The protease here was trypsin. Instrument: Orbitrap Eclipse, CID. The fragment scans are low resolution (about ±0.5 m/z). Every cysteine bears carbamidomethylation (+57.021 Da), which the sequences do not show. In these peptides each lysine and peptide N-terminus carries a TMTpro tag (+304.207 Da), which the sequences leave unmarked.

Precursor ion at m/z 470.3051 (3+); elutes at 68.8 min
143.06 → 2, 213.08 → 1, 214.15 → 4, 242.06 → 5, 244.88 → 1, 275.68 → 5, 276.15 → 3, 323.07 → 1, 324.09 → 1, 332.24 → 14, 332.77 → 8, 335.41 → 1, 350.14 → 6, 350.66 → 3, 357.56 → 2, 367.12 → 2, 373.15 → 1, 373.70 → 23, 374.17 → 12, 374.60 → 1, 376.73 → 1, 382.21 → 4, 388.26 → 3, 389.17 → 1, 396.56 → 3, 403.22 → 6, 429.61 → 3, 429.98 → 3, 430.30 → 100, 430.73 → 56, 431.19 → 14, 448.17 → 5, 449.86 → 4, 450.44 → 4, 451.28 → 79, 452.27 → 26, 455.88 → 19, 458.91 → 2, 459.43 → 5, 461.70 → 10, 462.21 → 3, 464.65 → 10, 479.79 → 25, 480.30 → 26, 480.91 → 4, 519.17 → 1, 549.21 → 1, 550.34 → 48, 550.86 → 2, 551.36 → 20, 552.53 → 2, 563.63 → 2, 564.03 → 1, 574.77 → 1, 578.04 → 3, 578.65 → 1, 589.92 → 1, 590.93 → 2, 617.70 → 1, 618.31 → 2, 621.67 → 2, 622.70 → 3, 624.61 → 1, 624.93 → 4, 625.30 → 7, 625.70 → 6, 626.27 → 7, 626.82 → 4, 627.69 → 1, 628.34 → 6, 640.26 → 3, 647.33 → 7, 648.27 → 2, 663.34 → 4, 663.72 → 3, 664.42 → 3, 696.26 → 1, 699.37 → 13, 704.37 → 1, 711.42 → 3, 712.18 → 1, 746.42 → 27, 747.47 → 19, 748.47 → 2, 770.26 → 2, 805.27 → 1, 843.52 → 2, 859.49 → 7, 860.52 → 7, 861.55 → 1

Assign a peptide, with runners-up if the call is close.
AGDVVLVK (prob. 99%)

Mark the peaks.
y3²⁺ 332.24 | b5²⁺ 373.70 | b6²⁺ 430.30 | y1 451.28 | y1+i 452.27 | p-H2O³⁺ 464.65 | b7²⁺ or y6-H2O²⁺ 479.79 | y2 550.34 | b4 647.33 | b4+i 648.27 | y3 663.34 | b5 746.42 | b6 859.49

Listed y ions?
y1, y2 and y3.

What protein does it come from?
UDP-N-acetylmuramoyl-tripeptide--D-alanyl-D-alanine ligase (murF, A0A291Q6E9), residues 435 to 442.

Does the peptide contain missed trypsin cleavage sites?
None were missed.

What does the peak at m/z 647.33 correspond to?
Identity of m/z 647.33: b4 - the first 4 residues (AGDV), charge 1+.